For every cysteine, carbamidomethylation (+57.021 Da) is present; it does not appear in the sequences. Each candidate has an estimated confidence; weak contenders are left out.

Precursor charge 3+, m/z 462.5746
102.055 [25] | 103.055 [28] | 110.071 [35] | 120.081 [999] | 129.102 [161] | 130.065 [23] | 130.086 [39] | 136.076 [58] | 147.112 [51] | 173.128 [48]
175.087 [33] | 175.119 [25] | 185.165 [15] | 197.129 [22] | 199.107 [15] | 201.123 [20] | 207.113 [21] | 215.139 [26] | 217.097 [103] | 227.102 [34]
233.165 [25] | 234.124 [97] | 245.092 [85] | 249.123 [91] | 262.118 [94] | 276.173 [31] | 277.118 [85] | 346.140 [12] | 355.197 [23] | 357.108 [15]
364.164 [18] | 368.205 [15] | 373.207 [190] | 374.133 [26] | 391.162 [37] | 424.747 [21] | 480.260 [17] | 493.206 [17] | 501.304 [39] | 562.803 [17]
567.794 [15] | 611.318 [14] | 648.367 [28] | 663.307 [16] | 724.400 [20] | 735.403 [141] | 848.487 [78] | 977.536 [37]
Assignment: FNFEISFKPEK (confidence 99%)
Modified residues: none; Elemental formula: C67H96N14O18; Theoretical neutral mass: 1384.7027 Da; Bond coverage: 8 of 10; Precursor neutral mass: 1384.702 Da; Stretches of unproven order: F1-N2, P9-E10
Fragment annotation:
102.055 → E immonium
120.081 → F immonium
129.102 → y1-H2O
130.086 → y1-NH3
147.112 → y1
173.128 → internal IS-CO
199.107 → internal PE-CO
201.123 → internal IS
227.102 → internal PE
234.124 → a2
245.092 → b2-NH3
249.123 → internal FE-CO
262.118 → b2
277.118 → internal FE
355.197 → y3-H2O
368.205 → y6 2+
373.207 → y3
391.162 → internal NFE
424.747 → y7 2+
480.260 → y8-H2O 2+
501.304 → y4
562.803 → y9 2+
648.367 → y5
735.403 → y6
848.487 → y7
977.536 → y8

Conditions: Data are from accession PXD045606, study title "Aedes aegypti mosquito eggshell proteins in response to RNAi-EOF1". The sample was sourced from Aedes aegypti aegypti. Recorded for this sample: material: eggshell from mature ovarian follicles; extract: 6 M guanidine hydrochloride extraction, gel band; time: 4 days after blood meal. The digestion used trypsin. The instrument was Q Exactive Plus.